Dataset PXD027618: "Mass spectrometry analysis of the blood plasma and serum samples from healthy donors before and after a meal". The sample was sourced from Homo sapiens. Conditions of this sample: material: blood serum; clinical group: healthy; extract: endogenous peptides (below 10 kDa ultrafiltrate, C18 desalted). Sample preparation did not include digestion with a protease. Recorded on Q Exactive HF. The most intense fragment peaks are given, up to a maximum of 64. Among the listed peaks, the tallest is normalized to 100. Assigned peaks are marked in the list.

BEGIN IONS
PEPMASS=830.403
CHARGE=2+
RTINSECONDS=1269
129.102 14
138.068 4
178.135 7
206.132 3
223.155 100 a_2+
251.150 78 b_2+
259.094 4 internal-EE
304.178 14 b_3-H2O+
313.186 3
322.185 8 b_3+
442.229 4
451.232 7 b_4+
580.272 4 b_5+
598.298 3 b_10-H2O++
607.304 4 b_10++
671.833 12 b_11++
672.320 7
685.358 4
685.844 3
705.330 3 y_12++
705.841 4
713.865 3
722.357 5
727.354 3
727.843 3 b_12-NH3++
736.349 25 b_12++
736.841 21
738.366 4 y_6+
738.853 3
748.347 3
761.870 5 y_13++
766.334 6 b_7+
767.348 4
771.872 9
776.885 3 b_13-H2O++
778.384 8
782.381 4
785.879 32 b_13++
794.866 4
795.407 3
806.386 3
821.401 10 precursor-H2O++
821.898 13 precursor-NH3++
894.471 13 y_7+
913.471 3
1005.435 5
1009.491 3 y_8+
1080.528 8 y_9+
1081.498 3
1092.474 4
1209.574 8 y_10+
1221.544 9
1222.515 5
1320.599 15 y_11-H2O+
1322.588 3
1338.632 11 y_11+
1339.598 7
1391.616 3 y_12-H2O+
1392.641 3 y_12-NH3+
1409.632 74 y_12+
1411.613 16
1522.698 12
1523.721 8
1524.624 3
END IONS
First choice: HIAEEADRKYEEVA - 0.99
Modifications: none
Molecular formula: C71H110N20O26
Monoisotopic mass: 1658.7900 Da
Share of listed intensity explained: 70%
Bond coverage: 12 of 13
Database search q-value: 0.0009
Observed mass: 1658.791 Da
Stretches of unproven order: K9-Y10